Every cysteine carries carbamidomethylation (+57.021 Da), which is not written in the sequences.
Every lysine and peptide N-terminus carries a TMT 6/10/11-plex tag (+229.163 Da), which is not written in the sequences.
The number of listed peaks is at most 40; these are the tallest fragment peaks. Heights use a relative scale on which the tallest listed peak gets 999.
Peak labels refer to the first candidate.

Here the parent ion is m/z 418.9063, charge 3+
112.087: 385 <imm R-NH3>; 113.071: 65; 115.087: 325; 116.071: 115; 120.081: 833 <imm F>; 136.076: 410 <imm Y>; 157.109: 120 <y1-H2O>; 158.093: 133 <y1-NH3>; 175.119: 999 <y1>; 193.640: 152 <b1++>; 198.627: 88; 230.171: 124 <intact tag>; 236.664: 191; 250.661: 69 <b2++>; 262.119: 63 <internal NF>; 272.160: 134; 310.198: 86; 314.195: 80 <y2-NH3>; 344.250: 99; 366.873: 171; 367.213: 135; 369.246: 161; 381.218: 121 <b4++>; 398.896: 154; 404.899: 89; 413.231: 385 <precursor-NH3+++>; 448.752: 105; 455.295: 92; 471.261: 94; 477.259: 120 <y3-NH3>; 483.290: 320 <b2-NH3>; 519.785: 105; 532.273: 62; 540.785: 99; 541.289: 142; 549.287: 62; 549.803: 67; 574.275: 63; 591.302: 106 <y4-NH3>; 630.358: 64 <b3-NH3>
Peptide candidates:
* RNFNYRR: 0.95
PTMs: only the fixed ones
Elemental formula: C52[13C]4H88N19[15N]O13
Error: +2.1 ppm
Explained intensity: 62%
Bonds covered: 4 of 6
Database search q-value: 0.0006
Protein match: Y-box-binding protein 1 (Ybx1, P62960)
Organism: Mus musculus
Order taken from the database: F3-N4, Y5-R6

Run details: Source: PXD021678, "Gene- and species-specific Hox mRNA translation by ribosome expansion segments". Species: Mus musculus. Sample conditions: strain: C3H/10T1/2; material: cell lysate; extract: 4xS1m aptamer RNA pulldown, RNase A eluate. Digest: trypsin. Acquisition: HCD on LTQ Orbitrap Elite.